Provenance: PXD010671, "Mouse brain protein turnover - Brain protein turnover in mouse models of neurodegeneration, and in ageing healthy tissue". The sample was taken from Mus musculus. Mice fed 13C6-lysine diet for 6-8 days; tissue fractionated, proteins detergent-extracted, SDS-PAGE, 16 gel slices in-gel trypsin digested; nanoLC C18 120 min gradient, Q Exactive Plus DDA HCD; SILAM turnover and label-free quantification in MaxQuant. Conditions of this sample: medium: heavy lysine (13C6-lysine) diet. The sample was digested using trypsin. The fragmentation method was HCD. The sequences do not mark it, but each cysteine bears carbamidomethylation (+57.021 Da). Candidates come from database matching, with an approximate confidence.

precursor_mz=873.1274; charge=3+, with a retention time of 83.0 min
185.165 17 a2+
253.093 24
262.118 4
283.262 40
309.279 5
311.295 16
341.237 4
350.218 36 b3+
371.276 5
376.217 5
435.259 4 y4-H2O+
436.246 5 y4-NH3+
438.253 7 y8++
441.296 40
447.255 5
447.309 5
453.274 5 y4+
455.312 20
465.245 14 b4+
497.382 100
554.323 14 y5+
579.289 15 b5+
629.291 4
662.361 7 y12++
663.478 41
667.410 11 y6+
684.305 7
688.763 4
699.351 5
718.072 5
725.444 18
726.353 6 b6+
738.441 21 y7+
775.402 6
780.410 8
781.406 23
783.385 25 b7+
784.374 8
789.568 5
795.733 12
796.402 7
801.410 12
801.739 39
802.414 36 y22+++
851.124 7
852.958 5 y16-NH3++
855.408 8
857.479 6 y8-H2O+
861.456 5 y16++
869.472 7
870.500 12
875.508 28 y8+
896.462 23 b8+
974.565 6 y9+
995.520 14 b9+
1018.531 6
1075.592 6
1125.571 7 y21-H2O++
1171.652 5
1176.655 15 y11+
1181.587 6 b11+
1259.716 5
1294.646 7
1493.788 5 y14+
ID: VIHDNFGIVEGLM[+15.9949]TTVHAITATQK[+6.0201]
Match probability: 0.99
Modifications: oxidation on M13 and a heavy SILAC label on K24
Error: -2.8 ppm
Matched intensity: 39%
Bonds covered: 18 of 23
Neutral mass: 2616.360 Da